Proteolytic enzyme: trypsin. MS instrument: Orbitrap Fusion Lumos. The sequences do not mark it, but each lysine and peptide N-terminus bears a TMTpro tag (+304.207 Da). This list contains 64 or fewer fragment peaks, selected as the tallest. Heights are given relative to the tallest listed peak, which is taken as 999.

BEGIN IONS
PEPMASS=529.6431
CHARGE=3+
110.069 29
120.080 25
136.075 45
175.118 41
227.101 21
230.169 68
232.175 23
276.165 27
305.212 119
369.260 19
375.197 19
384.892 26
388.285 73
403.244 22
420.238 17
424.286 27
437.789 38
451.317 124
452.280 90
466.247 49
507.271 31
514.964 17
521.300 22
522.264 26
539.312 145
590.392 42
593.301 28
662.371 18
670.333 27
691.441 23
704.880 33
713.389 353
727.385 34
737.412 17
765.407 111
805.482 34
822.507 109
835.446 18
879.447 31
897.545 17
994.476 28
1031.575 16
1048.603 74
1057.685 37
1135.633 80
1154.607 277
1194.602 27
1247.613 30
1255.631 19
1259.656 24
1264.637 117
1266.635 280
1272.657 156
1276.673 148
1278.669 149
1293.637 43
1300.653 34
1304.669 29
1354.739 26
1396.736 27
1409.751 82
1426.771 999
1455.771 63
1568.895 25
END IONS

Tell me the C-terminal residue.
That is lysine (K).

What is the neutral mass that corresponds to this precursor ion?
Result 1585.907 Da; calc: (m/z − 1.00728) × 3.

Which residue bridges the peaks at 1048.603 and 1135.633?
The gap comes to 87.030. The residue that fits is serine (S), residue mass 87.032.

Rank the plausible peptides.
FSPENTRK (98%)

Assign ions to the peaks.
immonium F = 120.080, tag ion = 305.212, y4-NH3^2 = 403.244, a1 = 424.286, y1 = 451.317, b1 = 452.280, b2-H2O = 521.300, b2 = 539.312, y2-NH3 = 590.392, y3-NH3 = 691.441, a4 = 737.412, b4 = 765.407, y4-NH3 = 805.482, y4 = 822.507, b5 = 879.447, y6-NH3 = 1031.575, y6 = 1048.603, y7 = 1135.633